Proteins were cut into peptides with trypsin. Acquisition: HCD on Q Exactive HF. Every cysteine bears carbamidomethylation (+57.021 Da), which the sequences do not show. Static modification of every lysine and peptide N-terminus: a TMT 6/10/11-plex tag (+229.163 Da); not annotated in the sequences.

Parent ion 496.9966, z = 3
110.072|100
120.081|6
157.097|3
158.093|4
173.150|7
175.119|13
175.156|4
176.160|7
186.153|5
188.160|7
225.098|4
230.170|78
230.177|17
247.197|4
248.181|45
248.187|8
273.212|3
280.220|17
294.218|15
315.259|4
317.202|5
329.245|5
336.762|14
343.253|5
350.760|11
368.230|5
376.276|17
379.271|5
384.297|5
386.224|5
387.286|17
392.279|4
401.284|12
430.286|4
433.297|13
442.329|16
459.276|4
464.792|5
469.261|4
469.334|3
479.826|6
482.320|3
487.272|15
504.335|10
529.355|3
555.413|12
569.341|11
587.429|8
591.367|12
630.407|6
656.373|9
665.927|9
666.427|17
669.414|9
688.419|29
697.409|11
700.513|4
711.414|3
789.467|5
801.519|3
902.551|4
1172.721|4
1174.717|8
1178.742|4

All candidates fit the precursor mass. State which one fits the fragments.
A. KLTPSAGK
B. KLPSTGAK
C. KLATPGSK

Chosen: A (KLTPSAGK). For the b and y ions, the match counts are 12 for A, 8 for B and 7 for C.

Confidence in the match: 99%
Peak assignments:
376.28,y1 +K
433.30,y2 +G
504.34,y3 +A
591.37,y4 +S
688.42,y5 +P
789.47,y6 +T
902.55,y7 +L
587.43,b1 +K
294.22,b1²⁺
700.51,b2 +L
350.76,b2²⁺
401.28,b3²⁺ +T
392.28,b3-H2O²⁺
230.17,cleaved tag